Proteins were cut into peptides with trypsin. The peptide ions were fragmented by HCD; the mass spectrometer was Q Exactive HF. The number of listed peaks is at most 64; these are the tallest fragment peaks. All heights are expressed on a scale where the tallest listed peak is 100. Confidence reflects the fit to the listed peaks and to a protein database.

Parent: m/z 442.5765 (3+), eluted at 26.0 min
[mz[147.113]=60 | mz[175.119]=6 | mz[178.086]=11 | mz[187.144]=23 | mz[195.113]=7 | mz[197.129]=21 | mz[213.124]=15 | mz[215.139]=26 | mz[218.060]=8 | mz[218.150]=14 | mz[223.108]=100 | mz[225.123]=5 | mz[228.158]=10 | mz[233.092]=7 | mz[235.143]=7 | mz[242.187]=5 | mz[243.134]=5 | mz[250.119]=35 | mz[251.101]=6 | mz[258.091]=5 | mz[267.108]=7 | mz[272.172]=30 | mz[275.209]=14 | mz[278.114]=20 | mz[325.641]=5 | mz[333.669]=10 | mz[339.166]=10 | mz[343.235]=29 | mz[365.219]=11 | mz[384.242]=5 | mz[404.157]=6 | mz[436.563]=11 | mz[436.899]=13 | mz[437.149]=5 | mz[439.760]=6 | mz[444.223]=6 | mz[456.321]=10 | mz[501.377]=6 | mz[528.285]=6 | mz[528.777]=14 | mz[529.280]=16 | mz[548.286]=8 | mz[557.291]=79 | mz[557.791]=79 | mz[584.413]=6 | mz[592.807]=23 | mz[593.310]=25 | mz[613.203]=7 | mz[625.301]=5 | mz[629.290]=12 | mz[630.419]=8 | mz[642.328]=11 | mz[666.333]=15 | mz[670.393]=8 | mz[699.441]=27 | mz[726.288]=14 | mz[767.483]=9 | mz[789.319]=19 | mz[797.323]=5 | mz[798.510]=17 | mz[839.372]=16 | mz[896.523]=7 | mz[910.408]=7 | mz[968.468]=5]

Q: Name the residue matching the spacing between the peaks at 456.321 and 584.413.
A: The separation is 128.092, consistent with lysine (K) at residue mass 128.095.

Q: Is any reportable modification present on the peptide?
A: Yes, it is modified: deamidation on N6.

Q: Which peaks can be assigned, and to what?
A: 147.113 y1; 223.108 a2; 233.092 b2-H2O; 251.101 b2; 343.235 y3; 436.899 parent-NH3^3; 456.321 y4; 584.413 y5; 699.441 y6; 798.510 y7

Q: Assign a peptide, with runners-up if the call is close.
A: SYNYVN[Deamidated]KLPVK - 99%

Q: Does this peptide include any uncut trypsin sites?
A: Yes; the enzyme missed 1, after K7.

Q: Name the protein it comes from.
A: NPC intracellular cholesterol transporter 2 (NPC2, F7CIW5), residues 106 to 116.

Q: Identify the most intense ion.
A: At m/z 223.108 the ion is a2, which denotes the first 2 residues (SY), charge 1+, minus CO.

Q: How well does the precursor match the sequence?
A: Referenced to the computed m/z of 442.5748, the error is +3.7 ppm.